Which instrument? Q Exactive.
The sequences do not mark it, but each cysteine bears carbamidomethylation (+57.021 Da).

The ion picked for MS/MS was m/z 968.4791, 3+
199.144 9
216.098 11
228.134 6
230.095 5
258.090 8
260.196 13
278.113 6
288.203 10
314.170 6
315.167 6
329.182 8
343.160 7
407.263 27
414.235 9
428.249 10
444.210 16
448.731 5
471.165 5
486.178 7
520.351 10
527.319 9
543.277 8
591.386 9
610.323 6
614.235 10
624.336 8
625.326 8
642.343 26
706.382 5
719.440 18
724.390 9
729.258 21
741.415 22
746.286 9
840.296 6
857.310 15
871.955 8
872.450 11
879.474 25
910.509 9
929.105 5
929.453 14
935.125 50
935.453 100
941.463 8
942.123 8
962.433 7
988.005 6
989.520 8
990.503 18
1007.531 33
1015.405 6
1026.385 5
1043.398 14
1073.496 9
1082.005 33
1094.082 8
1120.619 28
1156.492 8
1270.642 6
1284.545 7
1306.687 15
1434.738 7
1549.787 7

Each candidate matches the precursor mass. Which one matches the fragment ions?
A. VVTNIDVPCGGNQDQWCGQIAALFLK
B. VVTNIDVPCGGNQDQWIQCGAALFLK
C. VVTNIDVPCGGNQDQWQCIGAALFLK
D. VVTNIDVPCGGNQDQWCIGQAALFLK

The answer is VVTNIDVPCGGNQDQWIQCGAALFLK, option B. b and y ions matched: 14 for A, 17 for B, 15 for C and 14 for D.

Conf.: very high
Labelled peaks: 935.453 y25+++ | 1082.005 y19++ | 1007.531 y9+ | 1120.619 y10+ | 407.263 y3+ | 642.343 b6+ | 879.474 y8+ | 741.415 b7+ | 719.440 y7+ | 990.503 y9-NH3+ | 444.210 int. TNID | 1306.687 y11+ | 260.196 y2+ | 216.098 int. TN | 614.235 int. PCGGNQ | 428.249 int. VTNI | 520.351 y4+ | 199.144 b2+ | 724.390 b7-NH3+ | 591.386 y5+ | 414.235 b4+ | 527.319 b5+ | 1073.496 y19-NH3++ | 329.182 int. TNI | 625.326 b6-NH3+ | 624.336 b6-H2O+ | 258.090 int. PC | 1549.787 y13+ | 343.160 int. NID | 486.178 int. PCGGN | 1434.738 y12+ | 315.167 int. VTN | 228.134 int. NI | 230.095 int. PC-CO